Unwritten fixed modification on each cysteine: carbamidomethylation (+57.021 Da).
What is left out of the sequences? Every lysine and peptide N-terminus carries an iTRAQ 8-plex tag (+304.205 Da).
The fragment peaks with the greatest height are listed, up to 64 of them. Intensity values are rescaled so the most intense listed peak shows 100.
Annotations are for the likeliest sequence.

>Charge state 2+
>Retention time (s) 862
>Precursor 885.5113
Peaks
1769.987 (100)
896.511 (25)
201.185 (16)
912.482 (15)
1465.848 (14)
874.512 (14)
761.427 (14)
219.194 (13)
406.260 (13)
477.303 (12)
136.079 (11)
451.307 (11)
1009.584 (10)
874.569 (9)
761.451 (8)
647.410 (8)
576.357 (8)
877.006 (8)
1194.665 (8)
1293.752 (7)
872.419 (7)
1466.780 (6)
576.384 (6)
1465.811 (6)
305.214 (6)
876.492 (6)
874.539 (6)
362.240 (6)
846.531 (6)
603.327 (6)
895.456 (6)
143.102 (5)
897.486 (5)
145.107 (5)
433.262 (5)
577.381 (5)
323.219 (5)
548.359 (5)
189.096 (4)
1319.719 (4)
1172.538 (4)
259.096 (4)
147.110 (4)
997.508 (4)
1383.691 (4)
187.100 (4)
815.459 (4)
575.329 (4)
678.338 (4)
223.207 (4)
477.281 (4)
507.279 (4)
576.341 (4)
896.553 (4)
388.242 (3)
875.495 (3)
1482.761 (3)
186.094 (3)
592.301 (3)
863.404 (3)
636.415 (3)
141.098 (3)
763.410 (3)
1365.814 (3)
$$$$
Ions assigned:
- 896.51: y6
- 1009.58: y7
- 1194.67: y9
- 1293.75: y10
- 406.26: b1
- 477.30: b2
- 576.36: b3
- 647.41: b4
- 761.45: b5
- 874.54: b6
- 1319.72: b11
- 846.53: a6
- 877.01: p-17(2+)
- 305.21: whole tag
Best hit: TAVANIPYGGAK
Assignment confidence: 99%
Modifications: only the fixed ones
Error: -12.2 ppm
Explained intensity: 25%
Backbone bonds with an ion: 7 of 11
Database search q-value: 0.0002
Measured neutral mass: 1769.008 Da
Order taken from the database: P7-A11

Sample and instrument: Biological source: Arachis hypogaea. Experimental condition: run type: fraction series; material: shell; extract: high-pH reversed-phase peptide fraction; itraq channels: mixed treatment conditions. enzyme=trypsin. Which instrument? TripleTOF 5600.